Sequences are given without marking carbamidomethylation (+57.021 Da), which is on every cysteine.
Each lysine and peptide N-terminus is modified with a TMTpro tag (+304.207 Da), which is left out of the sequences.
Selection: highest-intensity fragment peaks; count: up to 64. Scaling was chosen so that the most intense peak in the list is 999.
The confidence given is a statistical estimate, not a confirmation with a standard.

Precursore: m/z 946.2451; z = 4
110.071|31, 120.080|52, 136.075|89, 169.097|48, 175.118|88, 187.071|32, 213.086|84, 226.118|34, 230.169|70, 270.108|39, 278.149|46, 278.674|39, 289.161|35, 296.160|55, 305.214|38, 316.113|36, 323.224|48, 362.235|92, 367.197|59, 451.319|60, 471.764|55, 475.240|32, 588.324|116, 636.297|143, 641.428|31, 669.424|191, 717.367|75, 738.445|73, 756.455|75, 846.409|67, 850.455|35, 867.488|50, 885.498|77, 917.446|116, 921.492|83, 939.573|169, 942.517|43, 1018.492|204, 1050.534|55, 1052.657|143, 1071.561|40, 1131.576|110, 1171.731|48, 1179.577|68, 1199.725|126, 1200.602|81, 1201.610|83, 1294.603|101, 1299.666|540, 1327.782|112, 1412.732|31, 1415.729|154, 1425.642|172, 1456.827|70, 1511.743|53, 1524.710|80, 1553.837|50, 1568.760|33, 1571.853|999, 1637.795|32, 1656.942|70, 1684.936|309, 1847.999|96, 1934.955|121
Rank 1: KSDLFQEDLYPPTAGPDPALTAEEWLGGR
ID confidence: secure, 99%
Intensity explained: 66%
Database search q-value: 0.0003
Fragment annotation:
- 120.080: Imm-F
- 136.075: Imm-Y
- 169.097: internal-PA
- 175.118: y1
- 213.086: internal-PD
- 226.118: internal-AGP
- 270.108: internal-GPD
- 278.149: internal-PPT-H2O
- 289.161: y3
- 296.160: internal-PPT
- 305.214: whole tag
- 367.197: internal-PPTA
- 588.324: y5
- 717.367: y6
- 846.409: y7
- 917.446: y8
- 939.573: b3
- 1018.492: y9
- 1052.657: b4
- 1131.576: y10
- 1171.731: a5
- 1199.725: b5
- 1299.666: y12
- 1327.782: b6
- 1456.827: b7
- 1511.743: y14
- 1553.837: b8-H2O
- 1568.760: y15
- 1571.853: b8
- 1656.942: a9
- 1684.936: b9
- 1847.999: b10
- 1934.955: y19
Probable second peptide in the scan: GPPLSEGEELVMDEEAYVLYHR (3+), giving y3 475.240, b4 669.424, b5 756.455, y6 850.455, b6 885.498, y7 921.492, b7 942.517, y8 1050.534, b8 1071.561, y9 1179.577, b9 1200.602, y10 1294.603, y11 1425.642, y12 1524.710, y13 1637.795

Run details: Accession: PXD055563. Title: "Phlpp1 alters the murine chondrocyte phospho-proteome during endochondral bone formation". The sample under study is from Mus musculus. Conditions of this sample: material: chondrocytes; extract: total protein (unenriched); fraction: 01. Digestion: trypsin. Spectrometer: Orbitrap Fusion Lumos.